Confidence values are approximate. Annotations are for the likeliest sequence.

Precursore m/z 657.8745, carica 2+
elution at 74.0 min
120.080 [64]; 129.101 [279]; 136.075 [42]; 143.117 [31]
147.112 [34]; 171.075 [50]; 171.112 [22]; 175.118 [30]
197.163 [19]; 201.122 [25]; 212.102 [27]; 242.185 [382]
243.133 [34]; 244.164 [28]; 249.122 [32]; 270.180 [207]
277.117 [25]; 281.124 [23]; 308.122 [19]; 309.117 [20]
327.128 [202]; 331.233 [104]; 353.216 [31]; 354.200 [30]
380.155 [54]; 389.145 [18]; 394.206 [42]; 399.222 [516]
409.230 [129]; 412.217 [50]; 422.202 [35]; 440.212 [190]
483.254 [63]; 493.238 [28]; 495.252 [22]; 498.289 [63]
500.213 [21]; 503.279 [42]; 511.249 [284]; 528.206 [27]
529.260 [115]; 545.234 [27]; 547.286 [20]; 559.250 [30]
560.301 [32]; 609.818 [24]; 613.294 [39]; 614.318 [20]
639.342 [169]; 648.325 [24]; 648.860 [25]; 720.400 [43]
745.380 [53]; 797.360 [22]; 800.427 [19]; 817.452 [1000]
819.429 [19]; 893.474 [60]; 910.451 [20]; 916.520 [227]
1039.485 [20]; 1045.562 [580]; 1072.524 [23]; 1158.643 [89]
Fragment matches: 175.12 y1; 720.40 y6; 817.45 y7; 409.23 y7 2+; 916.52 y8; 1045.56 y9; 1158.64 y10; 270.18 b2; 399.22 b3; 498.29 b4; 800.43 y7-NH3; 129.10 a1; 242.19 a2; 648.86 p-H2O 2+; 243.13 LE internal; 136.08 imm Y
Proposed peptide: [Carbamidomethyl]-VLEVPPVVYSR
Conf.: high
Mods: carbamidomethylation on the N-terminus; Theoretical neutral mass: 1313.7343 Da; Precursor mass error: +0.1 ppm; Matched intensity: 61%; Backbone bonds with an ion: 6 of 10; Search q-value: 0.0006; Neutral mass: 1313.734 Da

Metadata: The sample was sourced from Homo sapiens. The digestion used trypsin. Note that the data were acquired on Orbitrap Fusion Lumos with HCD fragmentation.